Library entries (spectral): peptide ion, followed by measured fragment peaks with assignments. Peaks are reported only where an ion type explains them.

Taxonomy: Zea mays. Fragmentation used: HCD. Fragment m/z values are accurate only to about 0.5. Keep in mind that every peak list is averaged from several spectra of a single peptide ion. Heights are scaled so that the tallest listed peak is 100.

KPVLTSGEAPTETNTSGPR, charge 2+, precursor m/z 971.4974
175.19 8 y1
226.25 17 b2
307.27 33 b3-H2O
325.29 19 b3
420.39 10 b4-H2O
438.43 28 b4
439.33 10 b4 isotope
521.45 10 b5-H2O
539.46 22 b5
540.44 9 b5 isotope
626.53 13 b6
683.45 12 b7
715.53 9 y7-NH3
732.46 14 y7
795.39 12 b8-NH3
807.54 10 b16++
812.62 18 b8
813.58 11 b8 isotope
883.55 29 b9
884.65 11 b9 isotope
962.84 100 parent-H2O++
1059.64 78 y10
1060.58 39 y10 isotope
1130.61 44 y11
1131.67 27 y11 isotope
1259.69 13 y12
1260.60 13 y12 isotope
1316.72 31 y13
1317.80 25 y13 isotope
1403.70 49 y14
1404.79 40 y14 isotope
1504.82 46 y15
1505.86 34 y15 isotope
1617.85 30 y16
1618.88 26 y16 isotope
1716.95 9 y17
1718.03 11 y17 isotope
Posterior probability: 99%

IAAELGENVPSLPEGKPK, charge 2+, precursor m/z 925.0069
157.06 13 a2
185.14 34 b2
227.06 14 y2-NH3
244.04 23 y2
256.10 18 b3
385.16 34 b4
429.15 11 y4
470.26 14 a5
498.33 23 b5
655.39 56 y6
656.41 16 y6 isotope
732.89 15 y14++
797.66 16 y15++
897.38 27 b9
898.38 12 b9 isotope
952.45 100 y9
953.45 62 y9 isotope
1051.53 13 y10
1165.57 13 y11
1294.62 11 y12
1351.63 25 y13
1352.71 16 y13 isotope
Posterior probability: 99%

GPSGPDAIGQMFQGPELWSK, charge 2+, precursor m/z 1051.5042
129.23 40 y1-H2O
147.13 15 y1
155.10 17 b2
159.12 22 immonium W
234.20 37 y2
299.18 15 b4
420.30 53 y3
421.34 16 y3 isotope
493.32 33 b6-H2O
511.27 25 b6
533.39 26 y4
564.40 35 b7-H2O
582.32 24 b7
695.43 35 b8
759.49 37 y6
816.57 84 y7
817.56 33 y7 isotope
863.54 14 b10-NH3
944.62 19 y8
1091.61 41 y9
1092.66 26 y9 isotope
1222.66 39 y10
1223.67 25 y10 isotope
1407.73 100 y12
1408.72 86 y12 isotope
1520.82 31 y13
1521.85 28 y13 isotope
1591.84 15 y14
Posterior probability: 99%